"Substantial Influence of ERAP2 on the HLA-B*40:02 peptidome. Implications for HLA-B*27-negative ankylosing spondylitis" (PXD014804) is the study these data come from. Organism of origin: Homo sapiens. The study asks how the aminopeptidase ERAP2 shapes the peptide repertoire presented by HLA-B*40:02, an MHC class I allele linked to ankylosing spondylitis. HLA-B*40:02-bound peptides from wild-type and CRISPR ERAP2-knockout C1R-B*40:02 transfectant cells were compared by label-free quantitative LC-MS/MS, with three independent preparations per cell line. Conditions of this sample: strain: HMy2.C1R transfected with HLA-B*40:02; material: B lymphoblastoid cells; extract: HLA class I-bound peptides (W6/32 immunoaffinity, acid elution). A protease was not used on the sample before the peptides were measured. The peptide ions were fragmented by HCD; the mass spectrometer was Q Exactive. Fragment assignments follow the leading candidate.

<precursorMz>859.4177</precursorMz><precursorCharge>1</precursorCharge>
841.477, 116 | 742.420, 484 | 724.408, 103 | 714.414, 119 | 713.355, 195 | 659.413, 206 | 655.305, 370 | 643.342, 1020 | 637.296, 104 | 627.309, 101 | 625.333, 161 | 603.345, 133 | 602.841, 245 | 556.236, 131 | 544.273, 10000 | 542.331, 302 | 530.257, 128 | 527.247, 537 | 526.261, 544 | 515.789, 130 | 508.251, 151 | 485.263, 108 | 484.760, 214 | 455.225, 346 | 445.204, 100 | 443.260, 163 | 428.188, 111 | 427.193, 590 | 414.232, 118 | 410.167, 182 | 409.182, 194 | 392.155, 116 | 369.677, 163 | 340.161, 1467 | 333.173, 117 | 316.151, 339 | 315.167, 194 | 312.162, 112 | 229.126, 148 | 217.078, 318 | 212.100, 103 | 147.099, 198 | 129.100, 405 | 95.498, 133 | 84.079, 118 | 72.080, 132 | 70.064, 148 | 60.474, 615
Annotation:
70.064 → imm. P
72.080 → imm. V
315.167 → y3-H2O
316.151 → b3
333.173 → y3
340.161 → int. PGGQ
427.193 → int. PGGQS
526.261 → y6-H2O
527.247 → b6
544.273 → y6
625.333 → y7-H2O
627.309 → a7
637.296 → b7-H2O
643.342 → y7
655.305 → b7
Candidate peptides:
* SEVPGGQSV, 0.70
* SEVPNGKE, 0.25
Another sequence also explains some of the peaks.
Precursor neutral mass: 858.410 Da